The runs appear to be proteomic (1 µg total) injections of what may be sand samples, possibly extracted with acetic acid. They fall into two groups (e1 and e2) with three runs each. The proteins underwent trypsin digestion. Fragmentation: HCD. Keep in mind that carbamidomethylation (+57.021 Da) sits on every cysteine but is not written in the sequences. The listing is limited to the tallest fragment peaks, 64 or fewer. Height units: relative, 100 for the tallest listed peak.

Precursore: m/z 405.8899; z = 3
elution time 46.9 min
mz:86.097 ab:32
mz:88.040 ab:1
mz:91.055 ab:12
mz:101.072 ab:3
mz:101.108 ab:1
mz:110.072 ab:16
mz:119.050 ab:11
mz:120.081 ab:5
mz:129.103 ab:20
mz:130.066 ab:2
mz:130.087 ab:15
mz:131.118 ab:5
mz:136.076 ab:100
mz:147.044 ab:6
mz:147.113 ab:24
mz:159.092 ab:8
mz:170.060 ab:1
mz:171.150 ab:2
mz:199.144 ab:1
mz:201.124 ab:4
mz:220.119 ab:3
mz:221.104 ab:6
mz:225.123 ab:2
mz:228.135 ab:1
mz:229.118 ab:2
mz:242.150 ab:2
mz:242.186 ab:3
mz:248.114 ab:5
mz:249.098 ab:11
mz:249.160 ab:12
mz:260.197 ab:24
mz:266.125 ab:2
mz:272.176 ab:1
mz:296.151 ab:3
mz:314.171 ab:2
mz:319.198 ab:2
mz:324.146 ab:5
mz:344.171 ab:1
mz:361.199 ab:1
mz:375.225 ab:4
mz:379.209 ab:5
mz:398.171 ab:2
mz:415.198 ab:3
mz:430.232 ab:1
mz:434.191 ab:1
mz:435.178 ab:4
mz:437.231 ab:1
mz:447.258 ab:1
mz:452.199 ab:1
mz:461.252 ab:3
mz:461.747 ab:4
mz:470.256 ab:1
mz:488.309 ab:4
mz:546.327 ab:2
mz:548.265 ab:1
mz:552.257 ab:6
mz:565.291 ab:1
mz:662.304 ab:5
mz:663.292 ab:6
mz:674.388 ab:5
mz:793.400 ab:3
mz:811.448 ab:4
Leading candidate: YLQHWLDLK
Certainty: 0.99
PTMs: none; Elemental formula: C59H86N14O14; Intensity explained: 75%; Backbone bonds with an ion: 7 of 8; Precursor neutral mass: 1214.648 Da; Stretches of unproven order: Y1-L2
Ion assignments:
86.097,immonium L/I
88.040,immonium D
101.072,immonium Q
101.108,immonium K
110.072,immonium H
129.103,y1-18
130.087,y1-17
136.076,immonium Y
147.113,y1
159.092,immonium W
201.124,LD-28 internal
229.118,LD internal
242.150,LQ internal
242.186,y2-18
249.160,a2
260.197,y2
266.125,QH internal
296.151,HW-28 internal
324.146,HW internal
375.225,y3
379.209,LQH internal
415.198,WLD internal
437.231,HWL internal
461.252,y7-18^2
461.747,y7-17^2
470.256,y7^2
488.309,y4
552.257,HWLD internal
565.291,LQHW internal
674.388,y5
811.448,y6
Looks chimeric with: VVDIAAVVQTAK, 3+, precursor 405.24. Ions: b2 199.144, b3 314.171, y3 319.198, y4 447.258, y5 546.327